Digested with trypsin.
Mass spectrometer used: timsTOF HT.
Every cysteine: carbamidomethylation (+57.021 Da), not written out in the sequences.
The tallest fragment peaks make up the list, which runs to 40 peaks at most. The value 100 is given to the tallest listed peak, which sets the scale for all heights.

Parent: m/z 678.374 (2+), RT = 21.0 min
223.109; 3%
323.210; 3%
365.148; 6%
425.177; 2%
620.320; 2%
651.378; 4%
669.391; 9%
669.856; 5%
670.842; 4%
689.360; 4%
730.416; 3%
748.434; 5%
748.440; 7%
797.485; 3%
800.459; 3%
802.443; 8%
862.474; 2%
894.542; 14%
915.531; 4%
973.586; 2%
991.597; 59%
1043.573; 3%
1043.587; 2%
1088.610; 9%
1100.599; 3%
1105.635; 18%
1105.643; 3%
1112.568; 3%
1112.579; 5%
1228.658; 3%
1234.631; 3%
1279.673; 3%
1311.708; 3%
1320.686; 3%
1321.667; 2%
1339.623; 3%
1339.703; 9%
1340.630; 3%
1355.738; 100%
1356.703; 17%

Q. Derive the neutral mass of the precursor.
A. 1354.733 Da, i.e. (m/z − 1.00728) × 2.

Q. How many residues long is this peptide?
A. Length: 12 residues.

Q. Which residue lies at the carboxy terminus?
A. Lysine, symbol K.

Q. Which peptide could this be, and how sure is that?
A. SYNPPKPVTQPK
Probability: 0.99

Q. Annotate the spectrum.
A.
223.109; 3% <a2>
323.210; 3% <int PPK>
365.148; 6% <b3>
425.177; 2% <?>
620.320; 2% <?>
651.378; 4% <y6-H2O>
669.391; 9% <y6>
669.856; 5% <precursor-NH3^2>
670.842; 4% <?>
689.360; 4% <?>
730.416; 3% <?>
748.434; 5% <?>
748.440; 7% <?>
797.485; 3% <y7>
800.459; 3% <?>
802.443; 8% <?>
862.474; 2% <?>
894.542; 14% <y8>
915.531; 4% <?>
973.586; 2% <y9-H2O>
991.597; 59% <y9>
1043.573; 3% <?>
1043.587; 2% <?>
1088.610; 9% <y10-NH3>
1100.599; 3% <?>
1105.635; 18% <y10>
1105.643; 3% <?>
1112.568; 3% <b10>
1112.579; 5% <?>
1228.658; 3% <?>
1234.631; 3% <?>
1279.673; 3% <?>
1311.708; 3% <?>
1320.686; 3% <?>
1321.667; 2% <?>
1339.623; 3% <?>
1339.703; 9% <?>
1340.630; 3% <?>
1355.738; 100% <precursor>
1356.703; 17% <?>

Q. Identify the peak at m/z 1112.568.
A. Ion b10 is the peak at m/z 1112.568: the first 10 residues (SYNPPKPVTQ), charge 1+.

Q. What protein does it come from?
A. N-acetylmuramoyl-L-alanine amidase (D1632_14775, A0A3M7L9E0), residues 27 to 38.

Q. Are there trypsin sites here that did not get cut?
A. There are none.

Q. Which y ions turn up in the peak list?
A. y6, y7, y8, y9 and y10.